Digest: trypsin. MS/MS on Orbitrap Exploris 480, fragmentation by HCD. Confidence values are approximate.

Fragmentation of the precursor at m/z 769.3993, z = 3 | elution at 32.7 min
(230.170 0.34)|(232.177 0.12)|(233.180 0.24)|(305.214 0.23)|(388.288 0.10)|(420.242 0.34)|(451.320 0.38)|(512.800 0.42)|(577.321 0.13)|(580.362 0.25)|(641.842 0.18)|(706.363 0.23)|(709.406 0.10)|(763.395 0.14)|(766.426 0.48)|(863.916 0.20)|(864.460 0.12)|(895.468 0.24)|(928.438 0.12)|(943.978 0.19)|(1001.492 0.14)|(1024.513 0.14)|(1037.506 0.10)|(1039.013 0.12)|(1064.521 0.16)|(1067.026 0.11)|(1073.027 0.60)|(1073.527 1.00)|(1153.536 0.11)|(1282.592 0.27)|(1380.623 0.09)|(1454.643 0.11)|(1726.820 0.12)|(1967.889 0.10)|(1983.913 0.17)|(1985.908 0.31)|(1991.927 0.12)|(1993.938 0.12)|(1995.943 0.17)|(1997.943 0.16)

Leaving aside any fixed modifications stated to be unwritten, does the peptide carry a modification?
Yes, record a TMTpro tag on the N-terminus, a TMTpro tag on K2 and a TMTpro tag on K12.

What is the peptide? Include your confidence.
(+304.21)-DK(+304.21)GDEEEEGEEK(+304.21)
Certainty: high

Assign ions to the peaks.
305.214 → tag ion
420.242 → b1+
451.320 → y1+
512.800 → b4++
577.321 → b5++
580.362 → y2+
641.842 → b6++
706.363 → b7++
709.406 → y3+
763.395 → p-H2O+++
766.426 → y4+
863.916 → b10++
895.468 → y5+
928.438 → b11++
943.978 → y11++
1024.513 → y6+
1282.592 → y8+
1454.643 → y10+
1726.820 → b10+

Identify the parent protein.
Calnexin (CANX, P27824), residues 536 to 547.

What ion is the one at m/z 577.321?
The peak at m/z 577.321 is the ion b5++, which here means the first 5 residues (DKGDE), charge 2+.

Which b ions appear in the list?
b1, b4, b5, b6, b7, b10 and b11.

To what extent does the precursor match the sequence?
The theoretical value, m/z 769.3987, yields a relative error of +0.8 ppm.